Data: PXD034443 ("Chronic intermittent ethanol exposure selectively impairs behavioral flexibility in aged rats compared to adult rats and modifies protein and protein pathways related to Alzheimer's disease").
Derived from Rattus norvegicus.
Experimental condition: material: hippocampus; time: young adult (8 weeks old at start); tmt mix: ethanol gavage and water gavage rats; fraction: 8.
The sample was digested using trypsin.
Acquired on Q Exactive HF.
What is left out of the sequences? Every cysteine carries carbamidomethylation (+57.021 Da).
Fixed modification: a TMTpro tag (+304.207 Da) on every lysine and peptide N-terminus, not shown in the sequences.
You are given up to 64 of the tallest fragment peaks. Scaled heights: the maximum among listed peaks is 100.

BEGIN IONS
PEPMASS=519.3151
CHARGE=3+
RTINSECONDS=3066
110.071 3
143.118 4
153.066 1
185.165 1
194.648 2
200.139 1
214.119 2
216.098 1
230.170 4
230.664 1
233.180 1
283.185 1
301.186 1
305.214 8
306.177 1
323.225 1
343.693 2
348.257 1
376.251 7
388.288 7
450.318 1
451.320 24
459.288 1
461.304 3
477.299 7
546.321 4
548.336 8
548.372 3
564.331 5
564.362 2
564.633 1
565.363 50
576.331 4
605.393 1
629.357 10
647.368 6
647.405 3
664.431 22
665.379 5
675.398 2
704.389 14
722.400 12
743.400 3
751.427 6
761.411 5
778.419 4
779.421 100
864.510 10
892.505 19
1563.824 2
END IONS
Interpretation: ATSTGGIVNK (0.99)
Elemental formula: C55[13C]14H120N14[15N]4O21
Precursor error: +0.5 ppm
Matched intensity: 82%
Taxon: Rattus norvegicus
Termini: one end was not made by the enzyme
Order taken from the database: none
Peak identities: internal VN at 214.119 | internal TGG at 216.098 | y2++ at 283.185 | whole tag at 305.214 | a1 at 348.257 | b1 at 376.251 | y1 at 451.320 | b2-H2O at 459.288 | b2 at 477.299 | b3-H2O at 546.321 | y2-NH3 at 548.336 | b3 at 564.331 | y2 at 565.363 | b4-H2O at 647.368 | y3-NH3 at 647.405 | y3 at 664.431 | b4 at 665.379 | b5-H2O at 704.389 | b5 at 722.400 | a6 at 751.427 | b6-H2O at 761.411 | b6 at 779.421 | a7 at 864.510 | b7 at 892.505